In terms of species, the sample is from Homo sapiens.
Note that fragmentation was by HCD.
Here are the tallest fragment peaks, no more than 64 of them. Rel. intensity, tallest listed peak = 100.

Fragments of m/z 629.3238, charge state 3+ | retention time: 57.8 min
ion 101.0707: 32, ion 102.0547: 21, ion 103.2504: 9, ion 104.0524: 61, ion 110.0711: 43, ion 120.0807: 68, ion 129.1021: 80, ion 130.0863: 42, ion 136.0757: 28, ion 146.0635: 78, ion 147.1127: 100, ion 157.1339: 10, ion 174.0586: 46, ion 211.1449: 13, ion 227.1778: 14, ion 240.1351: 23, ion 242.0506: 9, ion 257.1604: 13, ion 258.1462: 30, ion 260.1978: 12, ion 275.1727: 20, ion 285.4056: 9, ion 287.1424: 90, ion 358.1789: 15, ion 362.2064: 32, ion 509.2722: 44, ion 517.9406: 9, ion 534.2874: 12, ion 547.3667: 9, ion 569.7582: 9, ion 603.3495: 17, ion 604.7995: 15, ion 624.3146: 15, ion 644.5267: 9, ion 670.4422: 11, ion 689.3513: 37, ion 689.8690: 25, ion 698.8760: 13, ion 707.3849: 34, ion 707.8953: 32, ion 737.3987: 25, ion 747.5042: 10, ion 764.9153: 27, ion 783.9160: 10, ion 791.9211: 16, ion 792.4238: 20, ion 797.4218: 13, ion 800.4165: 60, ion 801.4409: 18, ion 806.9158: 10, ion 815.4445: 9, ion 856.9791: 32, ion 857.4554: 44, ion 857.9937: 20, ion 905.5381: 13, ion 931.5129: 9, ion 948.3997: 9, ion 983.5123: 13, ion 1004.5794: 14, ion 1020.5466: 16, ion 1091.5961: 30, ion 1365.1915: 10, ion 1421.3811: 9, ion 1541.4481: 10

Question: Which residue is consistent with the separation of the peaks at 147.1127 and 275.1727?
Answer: The distance between the peaks is 128.0600, which fits the residue mass of glutamine (Q), 128.0586.

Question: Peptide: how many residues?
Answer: Residue count: 16.

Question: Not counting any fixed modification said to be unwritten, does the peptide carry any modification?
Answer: Yes: acetylation on the N-terminus.

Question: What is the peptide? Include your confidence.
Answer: (+42.01)-MLADHAARQLLDFSQK (0.99)

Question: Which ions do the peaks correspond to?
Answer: y1 at 147.11, b2 at 287.14, y1-H2O at 129.10, a1 at 146.06, imm. F at 120.08, imm. M at 104.05, y14^2 at 800.42, b1 at 174.06, y4 at 509.27, imm. H at 110.07, y1-NH3 at 130.09, b12^2 at 689.35, y12^2 at 707.38, imm. Q at 101.07, y3 at 362.21, y2-NH3 at 258.15, y2 at 275.17, b3 at 358.18, internal LL at 227.18, y12-NH3^2 at 698.88, y2-H2O at 257.16

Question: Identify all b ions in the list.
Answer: b1, b2, b3 and b12.